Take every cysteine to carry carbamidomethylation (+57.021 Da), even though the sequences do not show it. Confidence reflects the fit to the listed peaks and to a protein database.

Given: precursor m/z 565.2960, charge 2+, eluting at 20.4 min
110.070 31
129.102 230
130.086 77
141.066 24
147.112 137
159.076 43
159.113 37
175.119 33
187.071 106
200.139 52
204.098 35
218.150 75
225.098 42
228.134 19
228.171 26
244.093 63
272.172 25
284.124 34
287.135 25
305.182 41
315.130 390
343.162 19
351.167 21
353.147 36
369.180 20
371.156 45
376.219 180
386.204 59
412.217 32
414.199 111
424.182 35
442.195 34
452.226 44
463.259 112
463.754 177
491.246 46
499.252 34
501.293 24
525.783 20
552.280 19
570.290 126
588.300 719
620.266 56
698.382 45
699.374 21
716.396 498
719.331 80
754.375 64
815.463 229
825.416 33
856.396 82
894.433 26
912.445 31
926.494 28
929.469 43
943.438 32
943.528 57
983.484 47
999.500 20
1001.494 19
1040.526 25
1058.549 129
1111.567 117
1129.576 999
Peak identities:
mz,ion
129.102,y1-H2O
130.086,y1-NH3
147.112,y1
159.076,a2
187.071,b2
200.139,y2-H2O
218.150,y2
228.134,internal QV
228.171,internal VK
244.093,internal DQ
284.124,internal PDA
287.135,a3
305.182,y3
315.130,b3
343.162,internal DQV
369.180,b7-NH3++
371.156,internal PDAS
376.219,y4
386.204,a4
412.217,internal KPDA
414.199,b4
442.195,internal PDASA
463.259,y9-H2O++
463.754,y9-NH3++
491.246,y5
570.290,y6-H2O
588.300,y6
698.382,y7-H2O
699.374,y7-NH3
716.396,y7
754.375,b7
815.463,y8
825.416,b8
894.433,b9-H2O
912.445,b9
926.494,y9-NH3
943.528,y9
983.484,b10
1058.549,y10
Candidate: ADQVKPDASAK (confidence 99%)
Modifications: none
Elemental formula: C47H80N14O18
Theoretical neutral mass: 1128.5775 Da
Intensity explained: 69%
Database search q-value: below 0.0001

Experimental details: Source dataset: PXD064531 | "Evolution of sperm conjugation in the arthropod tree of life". Sample conditions: organism: Cuerna striata; material: spermatostyles (pooled from several males); extract: SDS-PAGE gel slice, in-gel tryptic digest; fraction: gel slice 2. Protein cleavage by trypsin. MS used: Orbitrap Fusion Lumos.